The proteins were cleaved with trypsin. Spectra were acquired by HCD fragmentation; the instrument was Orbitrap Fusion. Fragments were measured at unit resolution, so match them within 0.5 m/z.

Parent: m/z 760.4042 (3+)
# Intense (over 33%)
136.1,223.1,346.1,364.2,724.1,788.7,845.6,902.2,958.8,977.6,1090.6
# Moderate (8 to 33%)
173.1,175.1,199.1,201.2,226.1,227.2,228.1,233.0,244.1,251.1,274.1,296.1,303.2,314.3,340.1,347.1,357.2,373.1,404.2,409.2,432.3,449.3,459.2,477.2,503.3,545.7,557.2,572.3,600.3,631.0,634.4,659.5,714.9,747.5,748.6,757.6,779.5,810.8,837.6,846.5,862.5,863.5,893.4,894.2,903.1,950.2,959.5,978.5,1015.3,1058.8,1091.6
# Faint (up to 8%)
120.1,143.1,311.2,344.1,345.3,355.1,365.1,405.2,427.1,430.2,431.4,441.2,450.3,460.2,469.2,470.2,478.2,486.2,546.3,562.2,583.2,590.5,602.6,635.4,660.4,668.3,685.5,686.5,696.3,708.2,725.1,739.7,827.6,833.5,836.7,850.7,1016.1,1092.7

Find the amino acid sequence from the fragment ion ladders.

Neutral precursor mass: 2278.191 Da, from m/z 760.4042 at charge 3+.

Starting from water plus a proton (19.018), the y series reads from the C-terminus:
y1 175.1: +156.1 = R
y2 303.2: +128.1 = K/Q
y3 404.2: +101.0 = T
y4 503.3: +99.1 = V
y5 634.4: +131.1 = M
y6 747.5: +113.1 = L/I
y7 862.5: +115.0 = D
y8 977.6: +115.1 = D
y9 1090.6: +113.0 = L/I
From the last y ion to the whole peptide (MH+): 1188.6 = a gap (residues unknown)

b ladder, starting at 1.007 for a proton, read from the N-terminus:
b2 251.1: +250.1 = possibly H + L/I, or S + Y
b3 364.2: +113.1 = L/I
b4 477.2: +113.0 = L/I
b5 590.5: +113.3 = L/I
b7 833.5: +243.0 = possibly D + K/Q, or E + N, or G + W, or R + S

Across the two ladders, b 833.5 to the complement of y 1090.6: 356.1 = a gap (residues unknown)

Putting the steps together: {250.1}LLL{243.0}{356.1}LDDLMVT(K/Q)R. This is not a full sequence. Any L could be I.

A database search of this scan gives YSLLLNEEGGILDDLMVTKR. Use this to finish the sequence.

250.1: YS, 250.095 by calculation
243.0: NE, 243.086 by calculation
356.1: EGGI, 356.170 by calculation
Calculated mass 2278.188 Da; observed 2278.191 Da.

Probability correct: 99%
Ion assignments:
136.1: Y immonium
175.1: y1
223.1: a2
251.1: b2
303.2: y2
346.1: b3-H2O
364.2: b3
365.1: b3 M+1
404.2: y3
405.2: y3 M+1
449.3: a4
459.2: b4-H2O
477.2: b4
478.2: b4 M+1
503.3: y4
572.3: b5-H2O
590.5: b5
602.6: y10²⁺
631.0: y11²⁺
634.4: y5
635.4: y5 M+1
659.5: y12²⁺
724.1: y13²⁺
747.5: y6
748.6: y6 M+1
788.7: y14²⁺
833.5: b7
845.6: y15²⁺
862.5: y7
863.5: y7 M+1
902.2: y16²⁺
958.8: y17²⁺
977.6: y8
978.5: y8 M+1
1015.3: y18²⁺
1058.8: y19²⁺
1090.6: y9
1091.6: y9 M+1